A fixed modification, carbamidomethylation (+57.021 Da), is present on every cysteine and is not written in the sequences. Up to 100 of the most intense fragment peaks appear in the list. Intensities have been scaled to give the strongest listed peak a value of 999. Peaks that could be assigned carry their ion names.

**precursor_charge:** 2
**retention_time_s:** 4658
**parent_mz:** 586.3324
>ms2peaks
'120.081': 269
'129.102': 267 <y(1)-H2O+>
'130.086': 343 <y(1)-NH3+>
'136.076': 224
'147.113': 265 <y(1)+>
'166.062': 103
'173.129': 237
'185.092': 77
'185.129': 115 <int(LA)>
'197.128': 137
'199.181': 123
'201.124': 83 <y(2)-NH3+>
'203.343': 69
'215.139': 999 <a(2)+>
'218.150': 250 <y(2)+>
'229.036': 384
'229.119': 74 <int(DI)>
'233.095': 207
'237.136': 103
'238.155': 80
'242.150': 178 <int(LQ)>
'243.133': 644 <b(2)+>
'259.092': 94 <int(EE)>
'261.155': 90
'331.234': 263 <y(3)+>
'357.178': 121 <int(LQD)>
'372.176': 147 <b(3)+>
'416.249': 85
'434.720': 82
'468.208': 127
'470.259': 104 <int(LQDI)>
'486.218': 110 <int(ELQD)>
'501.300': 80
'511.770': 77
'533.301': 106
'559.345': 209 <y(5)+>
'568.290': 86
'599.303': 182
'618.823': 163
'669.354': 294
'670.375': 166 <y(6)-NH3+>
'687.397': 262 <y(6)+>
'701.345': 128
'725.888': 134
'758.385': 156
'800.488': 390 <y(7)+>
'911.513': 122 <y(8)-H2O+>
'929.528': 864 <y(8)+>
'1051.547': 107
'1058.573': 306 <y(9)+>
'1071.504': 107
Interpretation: LEELQDILAK
Estimated confidence: confident, 99%
Chemical formula: C52H90N12O18
Bonds covered: 8 of 9
Protein match: Triple functional domain protein (TRIO, O75962)
Protein positions: 234-243
Species: Homo sapiens
Order not fixed by the main ion series: D6-I7

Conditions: The sample analysed here came from Homo sapiens. Sample details: material: frontal cortex; clinical group: Alzheimer's disease. Protease: trypsin. Tandem mass spectra were obtained on Orbitrap Eclipse by means of HCD fragmentation.